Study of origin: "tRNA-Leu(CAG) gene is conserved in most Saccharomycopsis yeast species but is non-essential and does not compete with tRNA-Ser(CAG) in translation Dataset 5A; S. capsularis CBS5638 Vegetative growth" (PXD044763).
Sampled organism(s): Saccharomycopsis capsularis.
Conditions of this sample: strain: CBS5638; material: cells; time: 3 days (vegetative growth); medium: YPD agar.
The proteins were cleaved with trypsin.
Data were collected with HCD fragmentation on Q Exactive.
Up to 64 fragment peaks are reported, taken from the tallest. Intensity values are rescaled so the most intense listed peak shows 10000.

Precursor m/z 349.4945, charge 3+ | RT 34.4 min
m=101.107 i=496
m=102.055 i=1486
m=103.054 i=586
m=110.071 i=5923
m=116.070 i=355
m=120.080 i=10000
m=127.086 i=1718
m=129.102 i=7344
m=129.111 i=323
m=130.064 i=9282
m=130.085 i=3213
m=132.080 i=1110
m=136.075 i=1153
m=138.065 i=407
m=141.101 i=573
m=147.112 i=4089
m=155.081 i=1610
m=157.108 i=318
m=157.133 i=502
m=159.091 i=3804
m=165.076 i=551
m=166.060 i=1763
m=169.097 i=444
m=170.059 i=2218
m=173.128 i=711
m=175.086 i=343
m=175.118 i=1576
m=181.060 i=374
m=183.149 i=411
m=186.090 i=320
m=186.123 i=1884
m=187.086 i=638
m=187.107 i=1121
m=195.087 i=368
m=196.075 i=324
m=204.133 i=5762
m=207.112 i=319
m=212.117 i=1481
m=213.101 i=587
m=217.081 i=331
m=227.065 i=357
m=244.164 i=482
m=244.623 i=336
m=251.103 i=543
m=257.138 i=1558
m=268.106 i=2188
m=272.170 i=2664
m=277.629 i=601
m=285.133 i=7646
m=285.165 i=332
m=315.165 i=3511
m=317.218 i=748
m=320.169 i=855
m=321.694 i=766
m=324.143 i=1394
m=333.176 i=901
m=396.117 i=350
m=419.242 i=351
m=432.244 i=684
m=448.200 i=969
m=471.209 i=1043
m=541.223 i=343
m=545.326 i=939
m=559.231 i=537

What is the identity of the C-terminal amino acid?
K (lysine).

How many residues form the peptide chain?
It has 8 residues.

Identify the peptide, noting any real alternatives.
#1 FHWQDEGK (99%)

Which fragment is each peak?
- 101.11: immonium K
- 102.06: immonium E
- 110.07: immonium H
- 120.08: immonium F
- 129.10: y1-H2O
- 130.09: y1-NH3
- 147.11: y1
- 159.09: immonium W
- 186.12: y2-H2O
- 187.11: y2-NH3
- 204.13: y2
- 257.14: a2
- 285.13: b2
- 315.17: y3-H2O
- 324.14: int HW
- 333.18: y3
- 448.20: y4
- 471.21: b3
- 559.23: y5-NH3